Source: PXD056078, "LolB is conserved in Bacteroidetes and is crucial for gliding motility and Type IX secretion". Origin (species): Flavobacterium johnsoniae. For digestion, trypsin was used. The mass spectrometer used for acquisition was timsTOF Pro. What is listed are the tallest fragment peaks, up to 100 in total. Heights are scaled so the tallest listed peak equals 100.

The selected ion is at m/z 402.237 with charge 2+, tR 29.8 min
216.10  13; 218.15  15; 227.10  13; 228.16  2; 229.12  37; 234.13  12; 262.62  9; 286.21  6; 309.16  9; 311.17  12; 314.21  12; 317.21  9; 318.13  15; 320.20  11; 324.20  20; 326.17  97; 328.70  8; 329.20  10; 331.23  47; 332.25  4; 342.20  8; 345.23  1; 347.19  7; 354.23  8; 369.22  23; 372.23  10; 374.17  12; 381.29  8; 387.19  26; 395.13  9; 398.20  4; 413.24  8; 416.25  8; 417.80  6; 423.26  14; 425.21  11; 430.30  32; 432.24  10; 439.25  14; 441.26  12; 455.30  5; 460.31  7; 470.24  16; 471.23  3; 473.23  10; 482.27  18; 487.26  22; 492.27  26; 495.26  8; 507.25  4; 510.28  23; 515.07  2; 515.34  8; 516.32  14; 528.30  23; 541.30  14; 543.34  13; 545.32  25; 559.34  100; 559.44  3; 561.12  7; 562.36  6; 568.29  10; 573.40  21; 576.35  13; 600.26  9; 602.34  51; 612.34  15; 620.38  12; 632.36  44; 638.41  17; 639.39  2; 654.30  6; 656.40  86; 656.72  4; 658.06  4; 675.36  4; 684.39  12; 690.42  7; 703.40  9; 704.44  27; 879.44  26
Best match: FPEVLAK - 95%
Elemental formula: C39H62N8O10 | Calculated mass: 802.4589 Da | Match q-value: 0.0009 | Precursor neutral mass: 802.459 Da
Fragment ions:
  218.15 y2
  331.23 y3
  430.30 y4
  559.34 y5
  656.40 y6
  328.70 y6^2+
  374.17 b3
  314.21 y3-NH3
  326.17 internal PEV
  342.20 internal EVL
  413.24 internal EVLA